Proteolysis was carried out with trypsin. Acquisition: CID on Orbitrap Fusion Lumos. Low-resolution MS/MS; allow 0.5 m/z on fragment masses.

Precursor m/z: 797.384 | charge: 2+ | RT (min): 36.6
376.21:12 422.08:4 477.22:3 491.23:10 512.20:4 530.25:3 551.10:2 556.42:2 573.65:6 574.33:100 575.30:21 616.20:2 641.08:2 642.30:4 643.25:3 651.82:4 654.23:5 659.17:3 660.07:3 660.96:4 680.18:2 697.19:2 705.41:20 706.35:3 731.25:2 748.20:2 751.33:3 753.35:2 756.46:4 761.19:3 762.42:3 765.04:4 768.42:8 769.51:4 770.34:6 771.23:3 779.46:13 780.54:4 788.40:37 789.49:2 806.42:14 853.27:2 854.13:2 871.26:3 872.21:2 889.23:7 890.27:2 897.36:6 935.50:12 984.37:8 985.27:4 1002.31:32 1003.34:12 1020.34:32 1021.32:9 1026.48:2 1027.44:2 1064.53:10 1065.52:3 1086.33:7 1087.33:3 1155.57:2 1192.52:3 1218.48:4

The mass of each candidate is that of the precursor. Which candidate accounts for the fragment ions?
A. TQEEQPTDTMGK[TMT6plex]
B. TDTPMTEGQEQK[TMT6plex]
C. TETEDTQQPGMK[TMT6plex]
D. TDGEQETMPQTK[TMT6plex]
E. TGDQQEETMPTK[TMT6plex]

Result: E, TGDQQEETMPTK[TMT6plex].

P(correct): 99%
Ions assigned:
| m/z | ion |
|---|---|
| 376.21 | y1 |
| 477.22 | y2 |
| 574.33 | y3 |
| 705.41 | y4 |
| 806.42 | y5 |
| 935.50 | y6 |
| 1064.53 | y7 |
| 1192.52 | y8 |
| 530.25 | b5 |
| 659.17 | b6 |
| 889.23 | b8 |
| 1020.34 | b9 |
| 1218.48 | b11 |
| 556.42 | y3-H2O |
| 512.20 | b5-H2O |
| 770.34 | b7-H2O |
| 871.26 | b8-H2O |
| 1002.31 | b9-H2O |
| 788.40 | parent-H2O++ |
| 575.30 | y3 isotope |
| 706.35 | y4 isotope |
| 890.27 | b8 isotope |
| 1021.32 | b9 isotope |
| 1065.52 | y7 isotope |